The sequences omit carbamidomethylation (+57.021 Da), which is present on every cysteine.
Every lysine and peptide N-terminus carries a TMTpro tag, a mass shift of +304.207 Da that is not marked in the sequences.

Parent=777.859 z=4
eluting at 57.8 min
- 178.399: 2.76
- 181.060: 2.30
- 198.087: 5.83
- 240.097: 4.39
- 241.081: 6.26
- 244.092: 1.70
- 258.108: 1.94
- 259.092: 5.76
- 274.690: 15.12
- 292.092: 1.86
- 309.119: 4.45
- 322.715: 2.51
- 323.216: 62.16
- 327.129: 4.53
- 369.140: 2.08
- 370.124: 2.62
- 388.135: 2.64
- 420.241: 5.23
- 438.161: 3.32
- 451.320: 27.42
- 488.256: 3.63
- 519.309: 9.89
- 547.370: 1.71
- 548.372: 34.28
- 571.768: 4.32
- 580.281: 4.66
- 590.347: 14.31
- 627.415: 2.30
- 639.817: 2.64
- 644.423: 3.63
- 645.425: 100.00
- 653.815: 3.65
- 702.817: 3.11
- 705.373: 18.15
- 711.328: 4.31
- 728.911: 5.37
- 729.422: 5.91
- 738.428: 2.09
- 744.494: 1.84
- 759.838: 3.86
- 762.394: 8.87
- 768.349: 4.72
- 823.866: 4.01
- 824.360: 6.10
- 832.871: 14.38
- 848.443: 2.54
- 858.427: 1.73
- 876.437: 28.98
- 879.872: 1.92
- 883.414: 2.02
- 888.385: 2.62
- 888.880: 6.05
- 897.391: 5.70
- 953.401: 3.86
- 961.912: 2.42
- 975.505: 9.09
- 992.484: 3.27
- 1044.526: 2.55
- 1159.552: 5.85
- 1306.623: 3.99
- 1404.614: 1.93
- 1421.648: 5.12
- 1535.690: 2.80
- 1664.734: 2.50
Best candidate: DVADGNVS(ph)DFDNEEEEQSVPPK
Estimated confidence: 99%
Backbone bonds with an ion: 11 of 21 | Taxon: Homo sapiens | Precursor neutral mass: 3107.407 Da | Order not shown by the fragments: S8-S18
Marked peaks:
| m/z | ion |
|---|---|
| 451.320 | y1 |
| 548.372 | y2 |
| 274.690 | y2(2+) |
| 645.425 | y3 |
| 323.216 | y3(2+) |
| 744.494 | y4 |
| 420.241 | b1 |
| 519.309 | b2 |
| 590.347 | b3 |
| 705.373 | b4 |
| 762.394 | b5 |
| 876.437 | b6 |
| 975.505 | b7 |
| 627.415 | y3-H2O |
| 858.427 | b6-H2O |
| 1044.526 | b8-H3PO4 |
| 1159.552 | b9-H3PO4 |
| 1306.623 | b10-H3PO4 |
| 1421.648 | b11-H3PO4 |
| 1535.690 | b12-H3PO4 |
| 1664.734 | b13-H3PO4 |
| 848.443 | a6 |
| 240.097 | int. EQ-H2O |
| 241.081 | int. EE-H2O |
| 244.092 | int. NE |
| 258.108 | int. EQ |
| 259.092 | int. EE |
| 370.124 | int. EEE-H2O |
| 388.135 | int. EEE |

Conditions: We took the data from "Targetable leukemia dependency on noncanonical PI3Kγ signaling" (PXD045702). Species of origin: Homo sapiens. Recorded for this sample: extract: phosphopeptide enrichment (Fe-NTA). Protease for the digest: trypsin. MS2 spectra: HCD, acquired on Orbitrap Fusion Lumos.